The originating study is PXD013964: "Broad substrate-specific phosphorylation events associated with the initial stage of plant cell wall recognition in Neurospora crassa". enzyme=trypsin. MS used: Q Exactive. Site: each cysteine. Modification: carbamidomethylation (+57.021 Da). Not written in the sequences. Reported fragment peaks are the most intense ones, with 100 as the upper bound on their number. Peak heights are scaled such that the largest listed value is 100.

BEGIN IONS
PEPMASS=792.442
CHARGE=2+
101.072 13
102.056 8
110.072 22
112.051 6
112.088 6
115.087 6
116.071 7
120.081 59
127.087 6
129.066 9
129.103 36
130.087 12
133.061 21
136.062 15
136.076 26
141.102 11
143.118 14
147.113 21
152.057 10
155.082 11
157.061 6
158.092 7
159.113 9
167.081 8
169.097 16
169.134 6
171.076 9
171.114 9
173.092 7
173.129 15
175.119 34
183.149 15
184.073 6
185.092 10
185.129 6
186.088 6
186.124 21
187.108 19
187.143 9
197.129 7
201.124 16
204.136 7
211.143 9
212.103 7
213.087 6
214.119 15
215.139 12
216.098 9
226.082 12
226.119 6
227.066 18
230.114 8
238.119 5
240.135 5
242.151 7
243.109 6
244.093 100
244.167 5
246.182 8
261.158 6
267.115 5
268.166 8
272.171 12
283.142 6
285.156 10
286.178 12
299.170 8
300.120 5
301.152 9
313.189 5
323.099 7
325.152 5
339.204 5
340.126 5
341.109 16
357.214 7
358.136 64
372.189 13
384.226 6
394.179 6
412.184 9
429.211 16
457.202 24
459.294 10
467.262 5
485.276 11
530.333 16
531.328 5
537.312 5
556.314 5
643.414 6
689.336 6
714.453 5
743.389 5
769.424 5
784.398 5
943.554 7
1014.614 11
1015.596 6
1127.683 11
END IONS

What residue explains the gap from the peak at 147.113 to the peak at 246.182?
The gap comes to 99.069. The residue that fits is valine (V), residue mass 99.068.

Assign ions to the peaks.
147.11 (y1); 246.18 (y2); 459.29 (y4); 530.33 (y5); 643.41 (y6); 714.45 (y7); 943.55 (y9); 1127.68 (y11); 244.09 (b2); 358.14 (b3); 457.20 (b4); 129.10 (y1-H2O); 130.09 (y1-NH3); 226.08 (b2-H2O); 227.07 (b2-NH3); 340.13 (b3-H2O); 341.11 (b3-NH3); 216.10 (a2); 429.21 (a4); 268.17 (int IAT-H2O); 283.14 (int ATQ-H2O); 285.16 (int ANV); 286.18 (int IAT); 299.17 (int IAN); 301.15 (int ATQ); 313.19 (int QAI); 372.19 (int ATQA); 384.23 (int QAIA); 101.07 (imm Q)

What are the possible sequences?
DQNVIATQAIANVVK (very high, 99%)

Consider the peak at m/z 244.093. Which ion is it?
The signal at m/z 244.093 is annotated b2: the first 2 residues (DQ), charge 1+.

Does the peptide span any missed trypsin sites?
No missed cleavages.

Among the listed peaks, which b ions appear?
b2, b3 and b4.